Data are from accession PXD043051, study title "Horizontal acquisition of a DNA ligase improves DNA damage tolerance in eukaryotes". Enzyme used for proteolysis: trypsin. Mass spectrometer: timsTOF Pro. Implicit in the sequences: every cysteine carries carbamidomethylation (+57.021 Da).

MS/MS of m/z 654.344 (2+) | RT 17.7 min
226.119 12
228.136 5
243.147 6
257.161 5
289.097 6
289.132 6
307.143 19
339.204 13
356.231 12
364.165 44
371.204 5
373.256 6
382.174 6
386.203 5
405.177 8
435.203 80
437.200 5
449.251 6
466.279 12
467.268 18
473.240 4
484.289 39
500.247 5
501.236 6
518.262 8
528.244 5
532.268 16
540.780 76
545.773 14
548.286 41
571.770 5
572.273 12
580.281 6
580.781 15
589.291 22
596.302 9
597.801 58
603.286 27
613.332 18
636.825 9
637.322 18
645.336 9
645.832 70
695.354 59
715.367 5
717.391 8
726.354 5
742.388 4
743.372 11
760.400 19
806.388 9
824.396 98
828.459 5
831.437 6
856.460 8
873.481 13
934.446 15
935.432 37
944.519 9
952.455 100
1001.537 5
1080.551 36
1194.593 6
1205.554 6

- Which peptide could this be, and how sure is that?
  1. LNKQEFIAGCK	high

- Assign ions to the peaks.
  228.136 → b2
243.147 → internal NK
257.161 → internal KQ
289.097 → internal AGC
289.132 → y2-H2O
307.143 → y2
339.204 → b3-NH3
356.231 → b3
364.165 → y3
371.204 → internal NKQ
386.203 → internal KQE
405.177 → internal QEF
435.203 → y4
466.279 → b4-H2O
484.289 → b4
500.247 → internal NKQE
518.262 → internal QEFI
532.268 → y9-NH3^2+
540.780 → y9^2+
548.286 → y5
589.291 → y10-NH3^2+
596.302 → b5-NH3
597.801 → y10^2+
613.332 → b5
645.336 → prec-H2O^2+
645.832 → prec-NH3^2+
695.354 → y6
742.388 → b6-H2O
743.372 → b6-NH3
760.400 → b6
806.388 → y7-H2O
824.396 → y7
856.460 → b7-NH3
873.481 → b7
934.446 → y8-H2O
935.432 → y8-NH3
944.519 → b8
952.455 → y8
1001.537 → b9
1080.551 → y9
1194.593 → y10

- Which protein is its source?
  EF-hand domain-containing protein (EDS130_LOCUS3741, A0A813RBJ4, Adineta ricciae), residues 169 to 179; number of other genes with the same peptide: 8.

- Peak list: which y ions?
  y2, y3, y4, y5, y6, y7, y8, y9 and y10.

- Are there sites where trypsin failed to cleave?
  The enzyme failed to cut after K3, giving a count of 1.

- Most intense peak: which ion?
  Peak at m/z 952.455, assigned y8: the last 8 residues (QEFIAGCK), charge 1+.